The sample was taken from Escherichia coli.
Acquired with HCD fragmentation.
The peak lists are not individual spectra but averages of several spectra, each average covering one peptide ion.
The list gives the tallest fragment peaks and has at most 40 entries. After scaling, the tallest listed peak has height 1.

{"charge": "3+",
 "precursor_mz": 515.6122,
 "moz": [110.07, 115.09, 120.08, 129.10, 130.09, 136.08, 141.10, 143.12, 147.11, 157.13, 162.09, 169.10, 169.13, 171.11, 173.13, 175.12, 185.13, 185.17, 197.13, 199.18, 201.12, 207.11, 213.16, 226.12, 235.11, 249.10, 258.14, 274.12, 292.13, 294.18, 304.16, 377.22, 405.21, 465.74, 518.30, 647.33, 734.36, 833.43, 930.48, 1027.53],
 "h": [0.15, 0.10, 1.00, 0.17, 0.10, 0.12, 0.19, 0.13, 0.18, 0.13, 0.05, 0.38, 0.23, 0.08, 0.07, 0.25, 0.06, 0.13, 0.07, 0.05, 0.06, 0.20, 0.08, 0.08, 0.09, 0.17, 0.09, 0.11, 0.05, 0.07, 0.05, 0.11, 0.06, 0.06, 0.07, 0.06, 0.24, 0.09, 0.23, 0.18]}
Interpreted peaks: 175.12 -> y1, 647.33 -> y5, 734.36 -> y6, 833.43 -> y7, 930.48 -> y8, 465.74 -> y8²⁺, 1027.53 -> y9, 235.11 -> b2, 292.13 -> b3, 405.21 -> b4, 518.30 -> b5, 274.12 -> b3-H2O, 207.11 -> a2, 377.22 -> a4, 143.12 -> internal GI-CO, 169.13 -> internal PV-CO, 171.11 -> internal GI, 197.13 -> internal PV, 258.14 -> internal SGI, 294.18 -> internal PPV, 110.07 -> imm H, 120.08 -> imm F
First choice: FSGIIPPVSSTFHR (confidence 99%)
PTMs: none
Elemental formula: C72H109N19O19
Share of listed intensity explained: 62%
Protein's organism: Escherichia coli
Stretches of unproven order: F1-S2, S10-H13